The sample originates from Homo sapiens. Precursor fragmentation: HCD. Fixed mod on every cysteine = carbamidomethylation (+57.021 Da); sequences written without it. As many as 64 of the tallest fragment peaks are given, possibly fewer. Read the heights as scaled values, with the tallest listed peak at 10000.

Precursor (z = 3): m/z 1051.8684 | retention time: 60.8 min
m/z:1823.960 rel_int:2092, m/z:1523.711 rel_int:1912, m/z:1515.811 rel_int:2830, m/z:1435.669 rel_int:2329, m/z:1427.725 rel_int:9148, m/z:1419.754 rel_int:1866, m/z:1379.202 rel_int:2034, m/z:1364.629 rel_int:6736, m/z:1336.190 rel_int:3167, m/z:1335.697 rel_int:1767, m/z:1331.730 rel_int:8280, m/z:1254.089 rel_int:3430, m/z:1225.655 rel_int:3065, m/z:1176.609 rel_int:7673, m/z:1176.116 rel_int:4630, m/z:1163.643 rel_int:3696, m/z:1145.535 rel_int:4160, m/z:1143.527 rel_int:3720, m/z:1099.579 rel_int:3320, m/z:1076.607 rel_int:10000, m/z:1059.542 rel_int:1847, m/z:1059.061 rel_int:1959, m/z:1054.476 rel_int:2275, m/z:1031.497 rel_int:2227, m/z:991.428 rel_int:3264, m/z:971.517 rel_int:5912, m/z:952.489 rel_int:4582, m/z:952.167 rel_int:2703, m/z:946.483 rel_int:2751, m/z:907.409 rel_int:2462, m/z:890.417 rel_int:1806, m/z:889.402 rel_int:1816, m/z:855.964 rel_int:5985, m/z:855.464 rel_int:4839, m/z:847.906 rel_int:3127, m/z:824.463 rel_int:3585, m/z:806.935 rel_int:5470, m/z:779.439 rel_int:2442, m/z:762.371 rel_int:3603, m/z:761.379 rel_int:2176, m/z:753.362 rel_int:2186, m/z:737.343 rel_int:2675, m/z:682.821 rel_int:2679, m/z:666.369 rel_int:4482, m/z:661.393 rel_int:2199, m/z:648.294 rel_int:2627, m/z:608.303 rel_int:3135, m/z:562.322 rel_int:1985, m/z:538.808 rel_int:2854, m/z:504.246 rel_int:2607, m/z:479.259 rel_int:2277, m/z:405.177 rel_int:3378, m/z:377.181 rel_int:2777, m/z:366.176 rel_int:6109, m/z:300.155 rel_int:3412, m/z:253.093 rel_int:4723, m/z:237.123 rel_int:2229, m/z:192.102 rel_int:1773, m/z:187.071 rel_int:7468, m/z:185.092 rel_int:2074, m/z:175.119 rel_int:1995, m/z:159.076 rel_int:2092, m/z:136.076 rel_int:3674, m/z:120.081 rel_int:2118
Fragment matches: 175.119 (y1 +R), 779.439 (y6), 1076.607 (y9 +PSI), 538.808 (y9 2+), 1163.643 (y10 +S), 1331.730 (y12 +PA), 666.369 (y12 2+), 1515.811 (y14 +PS), 806.935 (y15 2+ +P), 855.464 (y16 2+ +P), 1823.960 (y18 +GG), 1059.061 (y21 2+ +GHV), 1176.116 (y23 2+ +SF), 1335.697 (y26 2+ +GYV), 1379.202 (y27 2+ +S), 1427.725 (y28 2+ +P), 187.071 (b2 +DA), 300.155 (b3 +L), 890.417 (b9), 762.371 (b16-H2O 2+), 159.076 (a2), 185.092 (internal-PS), 405.177 (internal-PSGY), 504.246 (internal-PSGYV), 120.081 (immonium F), 136.076 (immonium Y), 855.964 (y16 2+ iso1), 1176.609 (y23 2+ iso1), 1336.190 (y26 2+ iso1)
Proposed sequence: DALPSGYVSFGHVGGPPPSPASPSIQYSILR
Est. probability: 0.99
Mods: none
Protein match: Reticulon-1 (RTN1, Q16799)
Residues: 425-455
Species: Homo sapiens
Measured neutral mass: 3152.583 Da
Order not fixed by the main ion series: D1-A2, G6-V8, G11-V13, P18-S19, P20-A21, P23-I25, Q26-L30